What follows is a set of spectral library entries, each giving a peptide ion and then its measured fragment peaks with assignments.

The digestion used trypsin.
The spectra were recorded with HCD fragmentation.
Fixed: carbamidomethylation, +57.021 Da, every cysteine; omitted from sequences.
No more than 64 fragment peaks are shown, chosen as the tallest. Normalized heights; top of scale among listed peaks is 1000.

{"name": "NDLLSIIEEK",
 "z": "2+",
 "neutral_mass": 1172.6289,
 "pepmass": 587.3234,
 "peaks": [[230.0779, 1000, "b2"], [718.3988, 946, "y6"], [343.1621, 821, "b3"], [831.4880, 634, "y7"], [129.1027, 508, "y1-H2O"], [147.1130, 447, "y1"], [199.1808, 359, "int LL-CO"], [187.1451, 351], [276.1566, 326, "y2"], [405.1977, 324, "y3"], [202.0823, 297, "a2"], [944.5652, 294, "y8"], [518.2841, 282, "y4"], [387.1855, 274, "y3-H2O"], [136.0757, 268], [130.0866, 266, "y1-NH3"], [201.1237, 250, "int LS"], [342.2037, 243, "int DLL"], [184.0724, 236], [159.0922, 232], [157.1333, 215], [314.2074, 196, "int LLS"], [246.1815, 189], [130.0658, 181], [210.0259, 171], [326.1341, 168, "b3-NH3"], [710.2911, 163], [215.1405, 161, "int IE-CO"], [841.3810, 156], [258.1469, 144, "y2-H2O"], [227.1763, 143, "int LL"], [183.1495, 142], [667.4132, 141], [296.1964, 128, "int LLS-H2O"], [631.3682, 126, "y5"], [1069.5833, 121], [185.1647, 120], [211.1443, 120], [372.1746, 119, "int IEE"], [185.0562, 118], [961.5009, 117], [443.2487, 116, "int SIIE"], [261.1576, 111], [185.1297, 109], [243.1352, 108, "int IE"], [228.1346, 97], [167.0460, 89], [247.0767, 88], [173.1291, 88, "int LS-CO"], [170.0599, 87], [324.2305, 87], [315.1676, 83, "a3"], [200.1418, 81], [212.0656, 80, "b2-H2O"], [304.4369, 79], [420.7538, 78], [233.1661, 78], [217.1351, 76], [157.0612, 74], [240.1353, 71], [124.1350, 68]]}
Estimated confidence: 99%

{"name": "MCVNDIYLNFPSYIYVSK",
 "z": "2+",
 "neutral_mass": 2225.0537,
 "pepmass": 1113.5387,
 "peaks": [[292.0799, 1000, "b2"], [956.5092, 894, "y8"], [496.2780, 528, "y4"], [1493.7898, 469, "y12"], [1330.7070, 441, "y11"], [234.1452, 427, "y2"], [620.2213, 392, "b5"], [300.1378, 342], [1217.6168, 323, "y10"], [1103.5806, 298, "y9"], [329.1430, 262], [624.2913, 203], [723.3758, 203, "int PSYIYV"], [489.1755, 199, "int CVND"], [1723.7867, 189], [1225.0457, 185], [228.1350, 184, "int LN"], [246.8748, 166], [165.8734, 161], [374.1503, 161, "int CVN"], [573.2527, 156], [344.1658, 156], [277.1563, 153, "int IY"]]}
Estimated confidence: 99%

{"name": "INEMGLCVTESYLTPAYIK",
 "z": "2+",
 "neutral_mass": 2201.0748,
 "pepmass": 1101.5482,
 "peaks": [[591.3522, 1000, "y5"], [357.1785, 652, "b3"], [1285.6735, 467, "y11"], [692.4014, 403, "y6"], [1544.7710, 391, "y13"], [244.0930, 332, "int NE"], [228.1349, 300, "b2"], [1714.8627, 267, "y15"], [1384.7256, 249, "y12"], [1055.5682, 241, "y9"], [1184.6266, 225, "y10"], [332.1623, 219, "int PAY"], [545.2428, 200, "b5"], [968.5519, 150, "y8"], [423.2616, 131, "y3"], [805.4869, 130, "y7"], [528.2169, 126, "b5-NH3"], [1185.6112, 119], [260.1963, 117, "y2"], [432.1577, 117, "int NEMG"], [517.2424, 113, "a5"], [1432.2712, 108], [546.2870, 105], [169.0973, 98, "int PA"], [412.2228, 88], [154.4066, 85], [250.5710, 84], [540.2315, 83], [318.1089, 83], [302.1586, 83], [583.2145, 81], [170.5517, 78], [210.0765, 75]]}
Estimated confidence: 99%